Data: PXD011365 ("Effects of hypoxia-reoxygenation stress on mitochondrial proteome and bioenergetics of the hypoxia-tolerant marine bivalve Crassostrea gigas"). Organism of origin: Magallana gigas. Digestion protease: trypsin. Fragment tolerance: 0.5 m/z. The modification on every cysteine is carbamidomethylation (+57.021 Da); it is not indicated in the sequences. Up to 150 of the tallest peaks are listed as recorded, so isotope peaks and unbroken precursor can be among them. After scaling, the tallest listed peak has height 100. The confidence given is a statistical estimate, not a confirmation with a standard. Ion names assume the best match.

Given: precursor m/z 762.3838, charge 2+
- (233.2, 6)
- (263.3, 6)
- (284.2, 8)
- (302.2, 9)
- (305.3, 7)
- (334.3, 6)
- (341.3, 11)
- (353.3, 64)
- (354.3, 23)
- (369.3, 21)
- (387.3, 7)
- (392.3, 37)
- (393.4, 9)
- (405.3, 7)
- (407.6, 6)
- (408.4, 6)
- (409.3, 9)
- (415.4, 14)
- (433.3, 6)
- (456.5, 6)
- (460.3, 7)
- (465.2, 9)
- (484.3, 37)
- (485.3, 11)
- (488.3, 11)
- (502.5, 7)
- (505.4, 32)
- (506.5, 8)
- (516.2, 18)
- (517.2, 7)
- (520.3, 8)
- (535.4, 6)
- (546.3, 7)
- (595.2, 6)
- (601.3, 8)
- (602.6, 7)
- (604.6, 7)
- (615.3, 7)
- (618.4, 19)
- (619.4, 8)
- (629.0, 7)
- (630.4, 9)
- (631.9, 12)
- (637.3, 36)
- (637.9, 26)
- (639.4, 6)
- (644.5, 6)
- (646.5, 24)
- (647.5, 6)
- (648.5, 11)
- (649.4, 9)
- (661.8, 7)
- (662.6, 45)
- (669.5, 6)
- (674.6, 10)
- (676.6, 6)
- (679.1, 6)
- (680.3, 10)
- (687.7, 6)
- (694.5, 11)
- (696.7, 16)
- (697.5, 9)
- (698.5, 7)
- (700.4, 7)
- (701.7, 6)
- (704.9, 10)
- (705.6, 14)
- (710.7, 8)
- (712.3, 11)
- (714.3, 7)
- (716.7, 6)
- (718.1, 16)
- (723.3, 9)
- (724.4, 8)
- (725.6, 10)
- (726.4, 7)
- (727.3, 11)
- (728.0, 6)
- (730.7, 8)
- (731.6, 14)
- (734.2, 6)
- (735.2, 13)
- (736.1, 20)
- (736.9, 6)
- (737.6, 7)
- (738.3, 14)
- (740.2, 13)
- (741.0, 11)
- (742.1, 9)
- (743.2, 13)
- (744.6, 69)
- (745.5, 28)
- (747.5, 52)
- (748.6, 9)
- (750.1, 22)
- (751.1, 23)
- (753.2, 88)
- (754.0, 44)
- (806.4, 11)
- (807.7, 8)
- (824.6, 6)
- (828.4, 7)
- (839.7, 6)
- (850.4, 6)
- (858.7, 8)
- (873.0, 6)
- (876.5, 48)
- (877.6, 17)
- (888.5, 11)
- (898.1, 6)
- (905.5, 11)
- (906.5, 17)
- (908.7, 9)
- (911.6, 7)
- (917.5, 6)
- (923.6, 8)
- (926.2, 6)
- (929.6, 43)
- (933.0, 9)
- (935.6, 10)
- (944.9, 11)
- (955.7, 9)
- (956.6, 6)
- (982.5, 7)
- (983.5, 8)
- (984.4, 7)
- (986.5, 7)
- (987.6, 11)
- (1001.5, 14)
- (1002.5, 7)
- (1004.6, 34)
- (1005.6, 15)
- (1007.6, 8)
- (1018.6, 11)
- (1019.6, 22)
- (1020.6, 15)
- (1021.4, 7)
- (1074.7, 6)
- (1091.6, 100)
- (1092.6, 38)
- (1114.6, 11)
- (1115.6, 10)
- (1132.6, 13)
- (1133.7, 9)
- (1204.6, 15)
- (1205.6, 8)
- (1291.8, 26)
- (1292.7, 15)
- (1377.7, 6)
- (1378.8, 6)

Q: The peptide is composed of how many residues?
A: 14 residues in total.

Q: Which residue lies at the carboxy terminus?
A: Residue: lysine (K).

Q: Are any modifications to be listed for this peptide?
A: No, none.

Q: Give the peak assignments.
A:
  305.3 y3+ +GTK
  392.3 y4+ +S
  505.4 y5+ +I
  618.4 y6+ +I
  747.5 y7+ +E
  876.5 y8+ +E
  1004.6 y9+ +Q
  1091.6 y10+ +S
  1204.6 y11+ +L
  1291.8 y12+ +S
  646.5 y12++
  233.2 b2+ +MT
  433.3 b4+ +SL
  520.3 b5+ +S
  648.5 b6+ +Q
  906.5 b8+ +EE
  1019.6 b9+ +I
  1132.6 b10+ +I
  1377.7 b13+ +SGT
  488.3 y5-NH3+
  986.5 y9-H2O+
  1074.7 y10-NH3+
  302.2 b3-H2O+
  630.4 b6-H2O+
  888.5 b8-H2O+
  1001.5 b9-H2O+
  1114.6 b10-H2O+
  405.3 a4+
  753.2 p-H2O++
  393.4 y4+ isotope
  506.5 y5+ isotope
  619.4 y6+ isotope
  748.6 y7+ isotope
  877.6 y8+ isotope
  1005.6 y9+ isotope
  1020.6 b9+ isotope
  1092.6 y10+ isotope
  1133.7 b10+ isotope
  1205.6 y11+ isotope
  1292.7 y12+ isotope
  1378.8 b13+ isotope

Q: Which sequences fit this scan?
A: MTSLSQEEIISGTK
Posterior probability: 99%

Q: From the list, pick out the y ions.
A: y3, y4, y5, y6, y7, y8, y9, y10, y11 and y12.

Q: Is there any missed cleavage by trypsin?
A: Missed cleavages: none.

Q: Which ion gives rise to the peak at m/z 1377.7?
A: m/z 1377.7 corresponds to b13+, i.e. the first 13 residues (MTSLSQEEIISGT), charge 1+.